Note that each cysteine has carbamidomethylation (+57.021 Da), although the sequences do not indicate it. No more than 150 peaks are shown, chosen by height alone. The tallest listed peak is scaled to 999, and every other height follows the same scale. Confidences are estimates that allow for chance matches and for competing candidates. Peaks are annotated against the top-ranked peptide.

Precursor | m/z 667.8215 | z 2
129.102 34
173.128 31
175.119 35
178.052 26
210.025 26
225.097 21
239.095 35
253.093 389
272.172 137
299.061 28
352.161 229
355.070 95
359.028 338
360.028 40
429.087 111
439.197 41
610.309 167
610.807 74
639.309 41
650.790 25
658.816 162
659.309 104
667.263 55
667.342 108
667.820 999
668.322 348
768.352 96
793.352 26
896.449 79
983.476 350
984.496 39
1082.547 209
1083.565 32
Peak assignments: [(175.119, "y1"), (225.097, "a2"), (253.093, "b2"), (352.161, "b3"), (439.197, "b4"), (610.309, "y10(2+)"), (610.807, "y10(2+) M+1"), (639.309, "y5"), (658.816, "precursor-H2O(2+)"), (659.309, "precursor-NH3(2+)"), (667.820, "precursor(2+)"), (668.322, "precursor(2+) M+1"), (768.352, "y6"), (896.449, "y7"), (983.476, "y8"), (1082.547, "y9")]
Top candidate: DHVSKETESFR
Conf.: very strong
Formula: C56H87N17O21; Theoretical neutral mass: 1333.6262 Da; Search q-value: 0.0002; Source protein: Zinc finger protein 620 (ZNF620, Q6ZNG0); Protein positions: 103-113; Taxon: Homo sapiens; Neutral mass: 1333.628 Da

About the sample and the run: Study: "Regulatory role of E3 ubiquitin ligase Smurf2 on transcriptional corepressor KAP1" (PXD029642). The origin of the sample is Homo sapiens. The peptides come from proteins digested with trypsin. Note that the data were acquired on Q Exactive with HCD fragmentation.